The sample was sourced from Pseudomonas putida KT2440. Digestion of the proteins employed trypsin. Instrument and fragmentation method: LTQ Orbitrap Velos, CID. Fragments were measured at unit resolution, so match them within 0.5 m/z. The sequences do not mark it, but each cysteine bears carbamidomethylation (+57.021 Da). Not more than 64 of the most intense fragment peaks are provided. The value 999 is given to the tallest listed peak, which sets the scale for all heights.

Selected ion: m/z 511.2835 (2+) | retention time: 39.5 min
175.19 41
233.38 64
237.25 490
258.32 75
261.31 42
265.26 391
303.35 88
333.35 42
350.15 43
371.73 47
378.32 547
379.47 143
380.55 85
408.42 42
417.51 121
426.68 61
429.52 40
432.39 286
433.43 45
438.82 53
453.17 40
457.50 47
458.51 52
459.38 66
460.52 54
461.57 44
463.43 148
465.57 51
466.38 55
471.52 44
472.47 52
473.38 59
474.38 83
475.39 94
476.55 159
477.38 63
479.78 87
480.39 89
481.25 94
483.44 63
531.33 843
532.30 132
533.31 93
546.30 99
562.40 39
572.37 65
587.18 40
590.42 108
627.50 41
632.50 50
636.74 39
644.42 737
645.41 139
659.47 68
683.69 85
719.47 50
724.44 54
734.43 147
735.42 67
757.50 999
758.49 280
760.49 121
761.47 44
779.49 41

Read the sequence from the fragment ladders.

Taking the precursor at m/z 511.2835 with its charge of 2+, we get a neutral mass of 1020.552 Da.

y ladder as read from the C-terminus, with water plus a proton (19.018) as the base:
y1 175.19: +156.17 = R
y2 303.35: +128.16 = K/Q
y3 432.39: +129.04 = E
y4 531.33: +98.94 = V
y5 644.42: +113.09 = L/I
y6 757.50: +113.08 = L/I
The whole peptide (MH+) lies 264.06 above the last y ion, matching tentatively T + Y, order unknown

The b series goes from the N-terminus, and its starting value is a proton (1.007):
b2 265.26: +264.25 = tentatively T + Y, order unknown
b3 378.32: +113.06 = L/I
b5 590.42: +212.10 = tentatively D + P, or L/I + V, order unknown
b6 719.47: +129.05 = E
Subtract the last b ion from the whole peptide (MH+, less water): 284.08 = tentatively F + H, or H + M(+15.99), or K/Q + R, order unknown

Putting the steps together: [264.25]LLVE(K/Q)R. This is not a full sequence. L stands for leucine or isoleucine, which have the same mass.

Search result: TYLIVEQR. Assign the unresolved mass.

264.25: TY, 264.111 by calculation
The whole peptide comes to 1020.560 Da, against 1020.552 measured.

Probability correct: 0.99
Matched peaks: y1 at 175.19; y2 at 303.35; y3 at 432.39; y4 at 531.33; y5 at 644.42; y6 at 757.50; b2 at 265.26; b3 at 378.32; b5 at 590.42; b6 at 719.47; y5-NH3 at 627.50; b4-H2O at 473.38; b5-H2O at 572.37; a2 at 237.25; a5 at 562.40; y3+i at 433.43; y4+i at 532.30; y5+i at 645.41; y6+i at 758.49